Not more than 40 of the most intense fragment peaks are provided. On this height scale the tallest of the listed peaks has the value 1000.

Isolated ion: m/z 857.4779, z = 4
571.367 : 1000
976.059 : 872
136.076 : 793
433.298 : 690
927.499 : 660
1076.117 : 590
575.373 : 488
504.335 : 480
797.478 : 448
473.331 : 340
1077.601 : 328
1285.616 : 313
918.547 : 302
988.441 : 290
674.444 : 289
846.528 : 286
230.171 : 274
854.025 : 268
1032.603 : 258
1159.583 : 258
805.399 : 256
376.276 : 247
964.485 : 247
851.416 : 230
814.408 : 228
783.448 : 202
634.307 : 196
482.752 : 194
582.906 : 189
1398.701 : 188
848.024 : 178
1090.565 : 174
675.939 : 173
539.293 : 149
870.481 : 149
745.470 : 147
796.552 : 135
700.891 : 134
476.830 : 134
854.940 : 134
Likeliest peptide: [+229.1629]-EIVPDSGYSVSIDEINEADLVRPLLPK[+229.1629] (prob. 0.99)
Mods: a TMT 6/10/11-plex tag on the N-terminus and a TMT 6/10/11-plex tag on K27 | Cleavages seen: 17 of 26 | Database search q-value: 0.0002
Ion assignments: 136.076 is immonium Y, 230.171 is whole tag, 376.276 is y1, 473.331 is y2, 476.830 is y6(2+), 571.367 is b3, 582.906 is y8(2+), 675.939 is y10(2+), 783.448 is b5, 796.552 is y5, 797.478 is y12(2+), 854.025 is y13(2+), 870.481 is b6, 918.547 is y14(2+), 927.499 is b7, 976.059 is y15(2+), 1032.603 is y16(2+), 1076.117 is y17(2+), 1090.565 is b8, 1159.583 is b9-18

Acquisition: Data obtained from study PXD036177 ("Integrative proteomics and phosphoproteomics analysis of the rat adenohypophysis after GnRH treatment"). The sample originates from Rattus norvegicus. Recorded for this sample: material: adenohypophysis; multiplexed conditions: negative control and GnRH (gonadorelin) treated. Protease: trypsin. Fragment spectra were generated by HCD and measured on Q Exactive HF.